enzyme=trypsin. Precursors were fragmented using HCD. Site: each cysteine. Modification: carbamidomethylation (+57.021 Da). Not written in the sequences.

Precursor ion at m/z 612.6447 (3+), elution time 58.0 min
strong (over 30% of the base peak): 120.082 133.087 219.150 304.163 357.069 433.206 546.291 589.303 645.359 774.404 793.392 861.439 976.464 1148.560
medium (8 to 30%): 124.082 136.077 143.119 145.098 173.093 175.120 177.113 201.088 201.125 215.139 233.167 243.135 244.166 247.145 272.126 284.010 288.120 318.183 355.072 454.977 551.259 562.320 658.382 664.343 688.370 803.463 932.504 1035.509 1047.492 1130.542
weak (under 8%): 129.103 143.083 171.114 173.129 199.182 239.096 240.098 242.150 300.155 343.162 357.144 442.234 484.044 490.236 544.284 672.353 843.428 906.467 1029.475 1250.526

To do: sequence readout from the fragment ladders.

The 3+ precursor at m/z 612.6447 corresponds to a neutral mass of 1834.912 Da.

Reading the y ions from the C-terminus, with water plus a proton (19.018) as the start:
y1 175.120: +156.102 = R
y2 304.163: +129.043 = E
y3 433.206: +129.043 = E
y4 546.291: +113.085 = L/I
y5 645.359: +99.068 = V
y6 774.404: +129.045 = E
y7 861.439: +87.035 = S
y8 976.464: +115.025 = D
y9 1047.492: +71.028 = A
MH+ exceeds the last y ion by 788.43, corresponding to a stretch of undetermined residues

b ions in order from the N-terminus, measured from a proton (1.007):
b2 247.145: +246.138 = possibly F + V (order not shown)
b3 318.183: +71.038 = A
b? 589.303: +271.120 = possibly D + R (order not shown)
b? 688.370: +99.067 = V

From b 688.370, y 1047.492 and the neutral mass: 101.06 = T

Putting the steps together: [gap 246.138]A[gap 271.120]VTADSEVLEER. This is not a full sequence. Read L as L or I.

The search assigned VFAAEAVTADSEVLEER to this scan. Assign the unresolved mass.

246.138 Da is VF, whose residues add up to 246.137.
271.120 Da is AEA, whose residues add up to 271.117.
Its calculated mass is 1834.895 Da, and the precursor gives 1834.912.

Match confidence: 99%
Matched peaks: 120.082 immonium F | 143.083 internal AA | 143.119 internal AV-CO | 145.098 internal TA-CO | 171.114 internal AV | 173.093 internal TA | 173.129 internal VT-CO | 175.120 y1 | 201.088 internal AE | 201.125 internal VT | 215.139 internal LE-CO | 219.150 a2 | 243.135 internal LE | 247.145 b2 | 272.126 internal AAE | 288.120 internal TAD | 300.155 internal EAV | 304.163 y2 | 318.183 b3 | 343.162 internal AAEA | 433.206 y3 | 546.291 y4 | 589.303 b6 | 645.359 y5 | 688.370 b7 | 774.404 y6 | 843.428 y7-H2O | 861.439 y7 | 976.464 y8 | 1047.492 y9 | 1130.542 y10-H2O